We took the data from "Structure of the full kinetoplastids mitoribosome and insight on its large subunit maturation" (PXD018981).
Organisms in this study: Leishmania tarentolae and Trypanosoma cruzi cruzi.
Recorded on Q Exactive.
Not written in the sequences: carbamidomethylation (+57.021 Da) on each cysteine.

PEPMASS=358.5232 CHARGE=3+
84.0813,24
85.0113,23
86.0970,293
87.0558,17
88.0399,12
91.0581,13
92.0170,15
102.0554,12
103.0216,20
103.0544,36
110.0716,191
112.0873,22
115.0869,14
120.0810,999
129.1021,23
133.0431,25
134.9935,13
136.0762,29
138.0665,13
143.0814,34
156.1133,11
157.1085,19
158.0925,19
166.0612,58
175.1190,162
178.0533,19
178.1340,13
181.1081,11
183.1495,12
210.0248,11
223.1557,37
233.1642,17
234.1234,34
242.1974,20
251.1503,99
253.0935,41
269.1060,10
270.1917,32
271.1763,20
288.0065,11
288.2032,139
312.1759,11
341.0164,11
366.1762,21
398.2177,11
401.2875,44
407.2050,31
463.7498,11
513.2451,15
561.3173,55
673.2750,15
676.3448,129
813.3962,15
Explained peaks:
- 175.12: y1 +R
- 288.20: y2 +I
- 401.29: y3 +L
- 561.32: y4 +C
- 676.34: y5 +D
- 813.40: y6 +H
- 407.21: y6++
- 463.75: y7++ +L
- 398.22: b3 +FLH
- 513.25: b4 +D
- 673.28: b5 +C
- 157.11: y1-H2O
- 158.09: y1-NH3
- 270.19: y2-H2O
- 271.18: y2-NH3
- 233.16: a2
- 223.16: internal LH-CO
- 251.15: internal LH
- 253.09: internal HD
- 366.18: internal LHD
- 86.10: immonium L/I
- 88.04: immonium D
- 110.07: immonium H
- 112.09: immonium R-NH3
- 120.08: immonium F
- 133.04: immonium C(cam)
Best hit: FLHDCLIR, 99%
Mods: only the fixed ones; Molecular formula: C48H76N14O12S; Error: -0.9 ppm